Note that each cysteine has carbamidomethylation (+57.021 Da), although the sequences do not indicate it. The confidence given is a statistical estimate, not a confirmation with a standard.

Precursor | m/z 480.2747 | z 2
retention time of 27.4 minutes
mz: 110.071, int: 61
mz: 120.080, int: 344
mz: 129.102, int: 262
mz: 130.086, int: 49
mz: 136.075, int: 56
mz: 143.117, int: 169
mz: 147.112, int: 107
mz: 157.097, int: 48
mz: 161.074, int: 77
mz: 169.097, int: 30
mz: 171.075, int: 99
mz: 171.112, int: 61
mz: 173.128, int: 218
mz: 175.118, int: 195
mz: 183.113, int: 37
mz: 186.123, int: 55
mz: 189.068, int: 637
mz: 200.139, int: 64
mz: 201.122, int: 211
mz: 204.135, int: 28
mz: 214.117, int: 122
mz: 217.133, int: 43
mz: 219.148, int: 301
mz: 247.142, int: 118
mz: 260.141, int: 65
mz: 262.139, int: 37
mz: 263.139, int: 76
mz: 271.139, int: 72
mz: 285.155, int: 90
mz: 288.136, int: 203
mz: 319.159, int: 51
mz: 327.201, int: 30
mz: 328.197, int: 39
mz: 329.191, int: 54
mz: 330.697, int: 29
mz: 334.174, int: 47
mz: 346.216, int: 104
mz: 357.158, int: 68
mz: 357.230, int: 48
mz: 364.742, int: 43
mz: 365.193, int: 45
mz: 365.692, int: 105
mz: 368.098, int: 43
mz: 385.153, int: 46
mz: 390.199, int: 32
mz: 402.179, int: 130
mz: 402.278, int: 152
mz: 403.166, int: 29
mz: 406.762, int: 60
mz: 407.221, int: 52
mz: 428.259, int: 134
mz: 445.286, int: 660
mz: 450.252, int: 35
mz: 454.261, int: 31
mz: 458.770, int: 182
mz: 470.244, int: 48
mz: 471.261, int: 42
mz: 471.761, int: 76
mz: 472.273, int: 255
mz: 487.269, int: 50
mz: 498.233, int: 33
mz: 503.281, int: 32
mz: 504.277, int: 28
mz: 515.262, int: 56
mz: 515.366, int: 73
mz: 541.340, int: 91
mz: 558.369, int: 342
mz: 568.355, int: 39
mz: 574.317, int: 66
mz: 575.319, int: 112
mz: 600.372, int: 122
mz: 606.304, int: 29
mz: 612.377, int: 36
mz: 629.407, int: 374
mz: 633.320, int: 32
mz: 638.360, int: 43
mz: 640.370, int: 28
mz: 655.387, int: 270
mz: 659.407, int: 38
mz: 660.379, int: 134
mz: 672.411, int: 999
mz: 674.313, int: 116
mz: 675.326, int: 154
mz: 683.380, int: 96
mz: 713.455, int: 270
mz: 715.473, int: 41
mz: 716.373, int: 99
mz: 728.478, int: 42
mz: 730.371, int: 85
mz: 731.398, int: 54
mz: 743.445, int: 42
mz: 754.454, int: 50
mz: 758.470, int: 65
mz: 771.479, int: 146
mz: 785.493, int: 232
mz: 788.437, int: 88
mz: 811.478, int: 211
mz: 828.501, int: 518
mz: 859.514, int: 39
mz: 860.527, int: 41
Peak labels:
m/z 129.102: GV-CO internal
m/z 157.097: GV internal
m/z 161.074: a2
m/z 175.118: y1
m/z 186.123: VN-CO internal
m/z 189.068: b2
m/z 214.117: VN internal
m/z 260.141: a3
m/z 271.139: GVN internal
m/z 288.136: b3
m/z 327.201: VNI internal
m/z 328.197: y5-NH3(2+)
m/z 329.191: y2-NH3
m/z 346.216: y2
m/z 385.153: b4-NH3
m/z 402.179: b4
m/z 428.259: y3-NH3
m/z 445.286: y3
m/z 471.761: prec-NH3(2+)
m/z 487.269: a5
m/z 498.233: b5-NH3
m/z 515.262: b5
m/z 541.340: y4-NH3
m/z 558.369: y4
m/z 655.387: y5-NH3
m/z 672.411: y5
m/z 754.454: y6-NH3
m/z 771.479: y6
m/z 811.478: y7-NH3
m/z 828.501: y7
Peptide: MGVNIVK[Carbamyl]R
Match probability: 90%
Modifications: carbamylation on K7
Precursor error: -3.5 ppm
Intensity explained: 48%
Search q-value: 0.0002
Protein: Fatty acid-binding protein, intestinal (FABP2, P12104)
Protein's organism: Homo sapiens
Observed mass: 958.535 Da

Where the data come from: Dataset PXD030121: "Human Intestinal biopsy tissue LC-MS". The biological source of the sample is Homo sapiens. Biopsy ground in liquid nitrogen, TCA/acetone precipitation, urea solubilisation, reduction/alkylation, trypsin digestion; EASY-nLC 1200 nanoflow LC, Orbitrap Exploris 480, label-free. Experimental condition: material: colon biopsy tissue; clinical group: severe ulcerative colitis; treatment: none (no infliximab history). The protease here was trypsin. Spectra were recorded on Orbitrap Exploris 480 using HCD fragmentation.